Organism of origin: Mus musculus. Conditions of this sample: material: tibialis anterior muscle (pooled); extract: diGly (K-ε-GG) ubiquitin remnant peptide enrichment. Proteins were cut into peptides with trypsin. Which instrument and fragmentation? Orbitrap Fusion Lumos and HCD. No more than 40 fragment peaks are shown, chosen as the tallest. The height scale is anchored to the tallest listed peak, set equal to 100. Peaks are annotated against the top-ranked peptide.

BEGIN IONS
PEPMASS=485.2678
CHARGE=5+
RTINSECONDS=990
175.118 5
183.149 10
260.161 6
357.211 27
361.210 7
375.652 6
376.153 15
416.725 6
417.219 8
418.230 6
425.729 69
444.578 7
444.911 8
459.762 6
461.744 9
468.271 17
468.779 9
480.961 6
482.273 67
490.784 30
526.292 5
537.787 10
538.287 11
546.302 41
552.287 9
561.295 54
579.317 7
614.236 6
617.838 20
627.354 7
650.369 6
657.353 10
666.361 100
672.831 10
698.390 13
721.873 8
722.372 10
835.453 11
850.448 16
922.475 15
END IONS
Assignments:
- 627.354: y4
- 698.390: y5
- 835.453: y6
- 418.230: y6^2
- 922.475: y7
- 461.744: y7^2
- 561.295: y9^2
- 617.838: y10^2
- 666.361: y11^2
- 444.578: y11^3
- 650.369: b6
- 361.210: b7^2
- 850.448: b8
- 425.729: b8^2
- 482.273: b9^2
- 546.302: b10^2
- 552.287: y9-H2O^2
- 657.353: y11-H2O^2
- 721.873: y12-NH3^2
- 416.725: b8-H2O^2
- 417.219: b8-NH3^2
- 537.787: b10-NH3^2
- 444.911: y11^3 iso1
- 538.287: b10-NH3^2 iso1
- 722.372: y12-NH3^2 iso1
Assignment: KKGQHAAEIQPLAQSHATK[+114.0429]HK
Estimated probability: 0.75
Competing matches: KKGQHAAEIQPLAQSHATKHK[+114.0429], probability 0.25
Positional isomers that this scan does not fully resolve.
Protein: Myoglobin (Mb, P04247)
Location: 79-99
Observed mass: 2421.303 Da